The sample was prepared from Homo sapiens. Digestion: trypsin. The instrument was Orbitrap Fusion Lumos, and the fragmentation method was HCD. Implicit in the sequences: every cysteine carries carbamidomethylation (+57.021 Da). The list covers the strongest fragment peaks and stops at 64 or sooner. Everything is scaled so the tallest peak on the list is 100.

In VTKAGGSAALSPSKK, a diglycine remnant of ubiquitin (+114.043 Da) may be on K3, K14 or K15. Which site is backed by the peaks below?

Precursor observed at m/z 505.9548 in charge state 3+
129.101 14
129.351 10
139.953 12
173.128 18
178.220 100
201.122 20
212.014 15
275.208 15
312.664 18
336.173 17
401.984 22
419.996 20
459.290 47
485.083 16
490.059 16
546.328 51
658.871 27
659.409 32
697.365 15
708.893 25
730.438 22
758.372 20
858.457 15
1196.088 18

Putting the modification on K3 matches y4 at 459.290, y5 at 546.328 and y6 at 659.409; putting it on K14 does not. Modification at K3 explains y4 at 459.290, y5 at 546.328 and y6 at 659.409; modification at K15 does not. Modification site K3, peptide VTK(gg)AGGSAALSPSKK.

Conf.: 99%
What each peak is: 275.208 -> y2, 459.290 -> y4, 546.328 -> y5, 659.409 -> y6, 730.438 -> y7, 708.893 -> y14^2+, 201.122 -> b2, 129.101 -> y1-H2O, 697.365 -> b7-H2O, 173.128 -> a2